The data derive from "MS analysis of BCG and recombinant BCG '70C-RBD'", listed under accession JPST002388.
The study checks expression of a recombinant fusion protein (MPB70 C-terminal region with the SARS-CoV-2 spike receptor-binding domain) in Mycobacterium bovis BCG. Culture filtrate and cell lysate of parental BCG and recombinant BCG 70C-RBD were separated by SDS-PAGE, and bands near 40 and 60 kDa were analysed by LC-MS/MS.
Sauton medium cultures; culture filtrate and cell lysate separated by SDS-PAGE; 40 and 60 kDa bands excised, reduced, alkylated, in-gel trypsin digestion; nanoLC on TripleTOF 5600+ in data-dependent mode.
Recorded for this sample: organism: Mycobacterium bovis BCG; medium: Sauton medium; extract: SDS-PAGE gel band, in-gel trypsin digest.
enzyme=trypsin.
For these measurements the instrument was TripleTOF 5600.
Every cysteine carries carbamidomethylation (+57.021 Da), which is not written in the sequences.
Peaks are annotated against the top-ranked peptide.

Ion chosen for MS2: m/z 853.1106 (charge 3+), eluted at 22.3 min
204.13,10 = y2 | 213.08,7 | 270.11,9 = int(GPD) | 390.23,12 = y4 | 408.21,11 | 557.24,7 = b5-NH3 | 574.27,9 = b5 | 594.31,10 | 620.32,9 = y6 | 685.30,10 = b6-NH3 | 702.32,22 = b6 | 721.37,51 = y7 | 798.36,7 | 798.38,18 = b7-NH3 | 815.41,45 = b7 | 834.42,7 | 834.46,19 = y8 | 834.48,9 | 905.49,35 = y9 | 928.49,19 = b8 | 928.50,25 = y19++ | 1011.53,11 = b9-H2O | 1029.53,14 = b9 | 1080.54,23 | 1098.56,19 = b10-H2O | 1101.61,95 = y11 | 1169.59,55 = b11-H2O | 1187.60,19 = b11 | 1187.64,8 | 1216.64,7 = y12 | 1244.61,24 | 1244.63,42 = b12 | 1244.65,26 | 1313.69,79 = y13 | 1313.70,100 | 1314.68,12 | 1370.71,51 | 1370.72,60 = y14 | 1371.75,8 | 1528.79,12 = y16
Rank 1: QLNM[Oxidation]AQIITSAGPDPVAITTESVGK, 99%
PTMs: oxidation on M4
Chemical formula: C109H185N29O39S
Calculated mass: 2556.3105 Da
Precursor error: -0.2 ppm
Bonds covered: 15 of 24
Order taken from the database: Q1-A5, S10-A11, P15-V16, T20-E21, S22-V23, G24-K25